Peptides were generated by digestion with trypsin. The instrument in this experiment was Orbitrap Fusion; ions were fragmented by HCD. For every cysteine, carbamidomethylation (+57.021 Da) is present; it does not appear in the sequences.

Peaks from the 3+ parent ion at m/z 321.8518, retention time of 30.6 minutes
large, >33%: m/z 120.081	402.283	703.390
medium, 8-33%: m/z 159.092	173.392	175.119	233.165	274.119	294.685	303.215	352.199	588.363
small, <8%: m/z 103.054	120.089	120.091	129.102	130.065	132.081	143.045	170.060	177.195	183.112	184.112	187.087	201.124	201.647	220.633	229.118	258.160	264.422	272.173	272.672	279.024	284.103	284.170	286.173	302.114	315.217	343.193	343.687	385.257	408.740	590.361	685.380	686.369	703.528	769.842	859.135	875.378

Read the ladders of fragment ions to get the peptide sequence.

The precursor is at m/z 321.8518, its charge is 3+, and its neutral mass is 962.534 Da.

y fragments, read from the C-terminus, starting with one water and one proton (19.018):
y1 175.119: +156.101 = R
y2 303.215: +128.096 = K
y3 402.283: +99.068 = V
y4 588.363: +186.080 = W
y5 703.390: +115.027 = D
What remains between the final y ion and the whole peptide (MH+)? 260.15 = tentatively F + L/I, order unknown

The steps fix {260.15}DWVKR, where a mass stands for residues that they leave open.

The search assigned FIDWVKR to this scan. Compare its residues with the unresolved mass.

FI accounts for the 260.15 gap (calc. 260.152).
Peptide mass: 962.534 Da (calculated).

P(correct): 0.99
Fragment assignments:
- 120.08: Imm-F
- 159.09: Imm-W
- 175.12: y1
- 201.12: int ID-28
- 201.65: y3^2
- 229.12: int ID
- 233.17: a2
- 274.12: int DW-28
- 286.17: y4-17^2
- 294.69: y4^2
- 302.11: int DW
- 303.22: y2
- 343.19: y5-18^2
- 343.69: y5-17^2
- 352.20: y5^2
- 385.26: y3-17
- 402.28: y3
- 408.74: y6^2
- 588.36: y4
- 685.38: y5-18
- 686.37: y5-17
- 703.39: y5